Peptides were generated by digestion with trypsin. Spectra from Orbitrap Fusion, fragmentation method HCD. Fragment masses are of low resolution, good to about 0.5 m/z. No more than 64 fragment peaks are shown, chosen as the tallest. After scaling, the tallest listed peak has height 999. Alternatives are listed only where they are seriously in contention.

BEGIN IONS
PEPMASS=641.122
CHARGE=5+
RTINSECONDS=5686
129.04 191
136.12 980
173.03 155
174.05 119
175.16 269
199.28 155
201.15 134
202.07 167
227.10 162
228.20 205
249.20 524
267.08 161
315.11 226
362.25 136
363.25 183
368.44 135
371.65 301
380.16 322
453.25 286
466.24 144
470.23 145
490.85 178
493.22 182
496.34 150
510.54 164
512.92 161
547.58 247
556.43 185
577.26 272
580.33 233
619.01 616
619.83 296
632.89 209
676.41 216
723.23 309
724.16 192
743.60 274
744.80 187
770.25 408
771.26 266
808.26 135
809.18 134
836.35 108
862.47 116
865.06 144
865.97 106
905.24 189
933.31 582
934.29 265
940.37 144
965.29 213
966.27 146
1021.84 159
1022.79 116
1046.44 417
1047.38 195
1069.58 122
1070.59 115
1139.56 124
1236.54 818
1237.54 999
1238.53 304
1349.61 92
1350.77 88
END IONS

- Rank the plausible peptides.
  ANDHQGFYLLNSIIEHLPAECIEQYKR - 99%

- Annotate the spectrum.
  136.12 imm(Y)
175.16 y1
362.25 y5²⁺
466.24 y3
470.23 y7²⁺
577.26 y4-NH3 or y14³⁺
580.33 b10²⁺
619.01 y10²⁺
723.23 y5
770.25 b7
808.26 y13²⁺
836.35 y6
865.06 y14²⁺
933.31 b8
934.29 b8 iso1
965.29 y16²⁺
1021.84 y17²⁺
1046.44 b9
1047.38 b9 iso1
1069.58 y18-H2O²⁺
1139.56 y9
1236.54 y10
1349.61 y11
1350.77 y11 iso1

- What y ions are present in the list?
  y1, y3, y5, y6, y7, y9, y10, y11, y13, y14, y16 and y17.

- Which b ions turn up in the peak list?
  b7, b8, b9 and b10.

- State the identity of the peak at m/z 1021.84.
  Peak m/z 1021.84 -> y17²⁺: the last 17 residues (NSIIEHLPAECIEQYKR), charge 2+.